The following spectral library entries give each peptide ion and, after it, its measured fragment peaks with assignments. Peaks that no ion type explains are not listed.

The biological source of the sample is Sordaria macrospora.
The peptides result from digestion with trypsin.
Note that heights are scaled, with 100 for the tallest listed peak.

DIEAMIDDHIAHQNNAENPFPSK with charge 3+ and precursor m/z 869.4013
201.09 (rel. int. 3) EA internal
201.12 (rel. int. 100) a2
229.12 (rel. int. 37) b2
234.14 (rel. int. 8) y2
313.19 (rel. int. 4) y3-H2O
331.20 (rel. int. 56) y3
358.16 (rel. int. 32) b3
429.20 (rel. int. 31) b4
481.20 (rel. int. 4) IDDH internal
560.24 (rel. int. 8) b5
575.32 (rel. int. 19) y5
689.37 (rel. int. 7) y6
818.39 (rel. int. 5) y7
889.44 (rel. int. 5) y8
909.92 (rel. int. 4) y16 2+
959.44 (rel. int. 5) b17 2+
967.45 (rel. int. 6) y17 2+
1003.47 (rel. int. 6) y9
1015.47 (rel. int. 4) y18-NH3 2+
1116.52 (rel. int. 4) y20-NH3 2+
1117.52 (rel. int. 12) y10
1125.04 (rel. int. 6) y20 2+
1181.04 (rel. int. 9) y21-NH3 2+
1189.53 (rel. int. 5) y21 2+
1224.55 (rel. int. 6) b11
1245.58 (rel. int. 14) y11
1361.61 (rel. int. 4) b12
1382.64 (rel. int. 13) y12
1453.68 (rel. int. 21) y13
1472.64 (rel. int. 4) b13-NH3
1489.66 (rel. int. 6) b13
1603.71 (rel. int. 7) b14
1703.82 (rel. int. 12) y15
1717.75 (rel. int. 3) b15
2014.84 (rel. int. 3) b18-NH3
2031.87 (rel. int. 16) b18
2046.96 (rel. int. 48) y18
2159.98 (rel. int. 5) y19-H2O
2177.99 (rel. int. 37) y19
2378.06 (rel. int. 7) y21
Confidence in the match: secure, 99%

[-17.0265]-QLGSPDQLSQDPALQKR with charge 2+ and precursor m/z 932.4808
175.12 (rel. int. 9) y1
213.09 (rel. int. 5) PD internal
303.21 (rel. int. 6) y2
341.14 (rel. int. 28) PDQ internal
351.17 (rel. int. 5) b4-H2O
369.18 (rel. int. 9) b4
431.27 (rel. int. 9) y3
448.22 (rel. int. 1) b5-H2O
454.23 (rel. int. 3) PDQL internal
538.33 (rel. int. 1) PALQK internal
541.26 (rel. int. 3) PDQLS internal
544.35 (rel. int. 5) y4
563.24 (rel. int. 3) b6-H2O
581.25 (rel. int. 5) b6
633.84 (rel. int. 1) y11-NH3 2+
642.35 (rel. int. 4) y11 2+
691.30 (rel. int. 3) b7-H2O
695.42 (rel. int. 3) y6-NH3
709.32 (rel. int. 9) b7
712.44 (rel. int. 100) y6
739.88 (rel. int. 1) y13-NH3 2+
748.39 (rel. int. 10) y13 2+
804.39 (rel. int. 3) b8-H2O
805.37 (rel. int. 1) b8-NH3
820.42 (rel. int. 1) y15 2+
822.40 (rel. int. 16) b8
827.47 (rel. int. 14) y7
891.41 (rel. int. 1) b9-H2O
909.43 (rel. int. 1) b9
923.47 (rel. int. 3) precursor-H2O 2+
955.53 (rel. int. 9) y8
1042.56 (rel. int. 50) y9
1134.51 (rel. int. 1) b11-H2O
1138.61 (rel. int. 1) y10-NH3
1152.52 (rel. int. 2) b11
1155.64 (rel. int. 19) y10
1283.70 (rel. int. 6) y11
1398.73 (rel. int. 4) y12
1495.78 (rel. int. 7) y13
Confidence in the match: secure, 99%

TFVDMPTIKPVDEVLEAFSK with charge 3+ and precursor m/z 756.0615
169.13 (rel. int. 2) PV-CO internal
171.11 (rel. int. 2) PT-CO internal
181.10 (rel. int. 9) PT-H2O internal
197.13 (rel. int. 1) PV internal
199.11 (rel. int. 6) PT internal
215.10 (rel. int. 3) VD internal
221.13 (rel. int. 100) a2
234.14 (rel. int. 8) y2
242.19 (rel. int. 6) IK internal
247.07 (rel. int. 1) DM internal
249.12 (rel. int. 46) b2
294.18 (rel. int. 10) PTI-H2O internal
312.19 (rel. int. 4) PTI internal
348.19 (rel. int. 4) b3
362.17 (rel. int. 4) FVD internal
381.21 (rel. int. 8) y3
440.29 (rel. int. 9) PTIK internal
452.25 (rel. int. 8) y4
463.22 (rel. int. 10) b4
576.25 (rel. int. 1) b5-H2O
581.30 (rel. int. 6) y5
653.35 (rel. int. 1) PVDEVL internal
694.38 (rel. int. 8) y6
793.44 (rel. int. 2) y7
922.48 (rel. int. 5) y8
1009.53 (rel. int. 2) y18 2+
1037.50 (rel. int. 3) y9
1136.58 (rel. int. 2) y10
1215.61 (rel. int. 1) y11-H2O
1233.64 (rel. int. 61) y11
1361.73 (rel. int. 10) y12
1672.92 (rel. int. 13) y15
1918.98 (rel. int. 10) y17
Confidence in the match: secure, 99%

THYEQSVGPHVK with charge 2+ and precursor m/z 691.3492
110.07 (rel. int. 16) Imm-H
129.10 (rel. int. 9) y1-H2O
136.08 (rel. int. 24) Imm-Y
147.11 (rel. int. 5) y1
211.12 (rel. int. 9) a2
221.10 (rel. int. 6) b2-H2O
237.14 (rel. int. 2) HV internal
239.11 (rel. int. 100) b2
246.18 (rel. int. 6) y2
292.14 (rel. int. 3) GPH internal
301.13 (rel. int. 4) HY internal
383.24 (rel. int. 4) y3
384.17 (rel. int. 2) b3-H2O
391.21 (rel. int. 5) VGPH internal
402.18 (rel. int. 29) b3
421.17 (rel. int. 2) YEQ internal
480.29 (rel. int. 14) y4
531.22 (rel. int. 7) b4
537.31 (rel. int. 21) y5
568.76 (rel. int. 8) b10 2+
636.38 (rel. int. 5) y6
640.82 (rel. int. 9) y11 2+
659.28 (rel. int. 3) b5
682.34 (rel. int. 2) precursor-H2O 2+
723.42 (rel. int. 13) y7
728.30 (rel. int. 2) b6-H2O
746.31 (rel. int. 3) b6
817.38 (rel. int. 2) a7
827.37 (rel. int. 6) b7-H2O
834.45 (rel. int. 10) y8-NH3
845.38 (rel. int. 2) b7
851.47 (rel. int. 9) y8
902.39 (rel. int. 6) b8
962.50 (rel. int. 7) y9-H2O
980.51 (rel. int. 32) y9
1143.58 (rel. int. 97) y10
Confidence in the match: secure, 99%

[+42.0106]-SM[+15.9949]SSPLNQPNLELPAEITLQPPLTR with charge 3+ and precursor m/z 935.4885
211.14 (rel. int. 2) PL internal
212.10 (rel. int. 7) PN internal
259.07 (rel. int. 26) b2-H2O
277.09 (rel. int. 7) b2
298.14 (rel. int. 21) PAE internal
325.19 (rel. int. 10) PLN internal
346.11 (rel. int. 15) b3-H2O
364.12 (rel. int. 2) b3
411.22 (rel. int. 6) ELPA internal
433.14 (rel. int. 30) b4-H2O
451.15 (rel. int. 5) b4
453.25 (rel. int. 18) PLNQ internal
486.30 (rel. int. 2) y4
512.27 (rel. int. 3) PAEIT internal
583.36 (rel. int. 100) y5
694.39 (rel. int. 2) y6-NH3
711.41 (rel. int. 20) y6
824.49 (rel. int. 15) y7
886.36 (rel. int. 4) b8-NH3
903.38 (rel. int. 15) b8
925.55 (rel. int. 31) y8
1038.62 (rel. int. 11) y9
1167.67 (rel. int. 3) y10
1335.77 (rel. int. 35) y12
Confidence in the match: secure, 99%

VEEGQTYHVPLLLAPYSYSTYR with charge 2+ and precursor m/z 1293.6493
209.14 (rel. int. 2) HV-CO internal
237.14 (rel. int. 2) HV internal
315.13 (rel. int. 2) EGQ internal
400.20 (rel. int. 3) YHV internal
402.18 (rel. int. 4) TYH internal
526.26 (rel. int. 2) y4
626.28 (rel. int. 2) b6-H2O
644.28 (rel. int. 2) b6
689.32 (rel. int. 2) y5
776.35 (rel. int. 3) y6
789.34 (rel. int. 5) b7-H2O
807.35 (rel. int. 4) b7
916.42 (rel. int. 20) a8
926.40 (rel. int. 7) b8-H2O
944.41 (rel. int. 70) b8
1015.48 (rel. int. 23) a9
1019.45 (rel. int. 3) y8-NH3
1025.46 (rel. int. 7) b9-H2O
1036.47 (rel. int. 35) y8
1043.48 (rel. int. 76) b9
1107.50 (rel. int. 15) y9
1220.59 (rel. int. 16) y10
1253.61 (rel. int. 3) b11
1333.69 (rel. int. 5) y11
1366.70 (rel. int. 6) b12
1479.80 (rel. int. 4) b13
1526.80 (rel. int. 3) y13-NH3
1543.83 (rel. int. 100) y13
1550.83 (rel. int. 6) b14
1551.82 (rel. int. 8) b14 isotope
1642.88 (rel. int. 30) y14
1779.97 (rel. int. 8) y15
1942.99 (rel. int. 6) y16
2044.06 (rel. int. 5) y17
Confidence in the match: secure, 99%